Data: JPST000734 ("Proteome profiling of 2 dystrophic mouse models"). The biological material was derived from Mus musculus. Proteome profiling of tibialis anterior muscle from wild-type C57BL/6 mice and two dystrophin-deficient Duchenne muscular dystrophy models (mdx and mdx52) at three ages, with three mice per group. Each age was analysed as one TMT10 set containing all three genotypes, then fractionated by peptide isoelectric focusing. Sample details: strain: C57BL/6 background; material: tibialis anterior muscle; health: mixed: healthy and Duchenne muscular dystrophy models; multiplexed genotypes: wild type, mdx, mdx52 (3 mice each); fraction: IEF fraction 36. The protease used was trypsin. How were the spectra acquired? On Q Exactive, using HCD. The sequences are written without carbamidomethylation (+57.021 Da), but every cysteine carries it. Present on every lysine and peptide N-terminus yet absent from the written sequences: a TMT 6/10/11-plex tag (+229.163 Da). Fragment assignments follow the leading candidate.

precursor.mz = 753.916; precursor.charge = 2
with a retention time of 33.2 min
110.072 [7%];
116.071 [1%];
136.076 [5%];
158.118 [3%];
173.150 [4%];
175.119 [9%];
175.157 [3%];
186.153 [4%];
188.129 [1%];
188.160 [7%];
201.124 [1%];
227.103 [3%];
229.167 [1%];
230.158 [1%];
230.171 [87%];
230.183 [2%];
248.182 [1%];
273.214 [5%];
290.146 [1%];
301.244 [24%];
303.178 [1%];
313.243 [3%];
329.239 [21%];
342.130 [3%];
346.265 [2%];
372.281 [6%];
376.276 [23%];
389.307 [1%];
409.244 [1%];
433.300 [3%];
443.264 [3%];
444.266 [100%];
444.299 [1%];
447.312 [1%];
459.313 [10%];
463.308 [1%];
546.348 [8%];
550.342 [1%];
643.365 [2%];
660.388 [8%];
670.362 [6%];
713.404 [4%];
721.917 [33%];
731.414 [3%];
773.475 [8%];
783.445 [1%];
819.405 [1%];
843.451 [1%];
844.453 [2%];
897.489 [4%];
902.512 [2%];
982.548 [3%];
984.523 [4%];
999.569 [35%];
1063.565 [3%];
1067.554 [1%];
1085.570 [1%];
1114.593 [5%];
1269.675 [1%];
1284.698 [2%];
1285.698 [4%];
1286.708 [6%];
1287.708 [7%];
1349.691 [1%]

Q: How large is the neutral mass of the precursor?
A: It is 1505.817 Da, since (m/z − 1.00728) × 2 gives that value.

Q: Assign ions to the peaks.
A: b2 = 444.27; cleaved tag = 230.17; y7-CH4SO = 999.57; parent-CH4SO++ = 721.92; a1 = 301.24; y1 = 376.28; b1 = 329.24; y2-CH4SO = 459.31; y4-CH4SO = 660.39; y5-CH4SO = 773.48; y3-CH4SO = 546.35; b4 = 670.36; y8-CH4SO = 1114.59; b6 = 897.49; b7 = 984.52; int. DPE = 342.13; y7 = 1063.57; y6-CH4SO = 902.51; b5 = 783.45; b8-CH4SO = 1067.55

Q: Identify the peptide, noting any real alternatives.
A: VDPELNSM[Oxidation]K [firm]

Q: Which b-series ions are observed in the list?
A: b1, b2, b4, b5, b6 and b7.

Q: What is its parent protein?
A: Beta-gamma crystallin domain containing 3 (Crybg3, A0A338P6N4), residues 1557 to 1565.

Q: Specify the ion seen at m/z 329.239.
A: It is b1 at m/z 329.239: the first residue (V), charge 1+.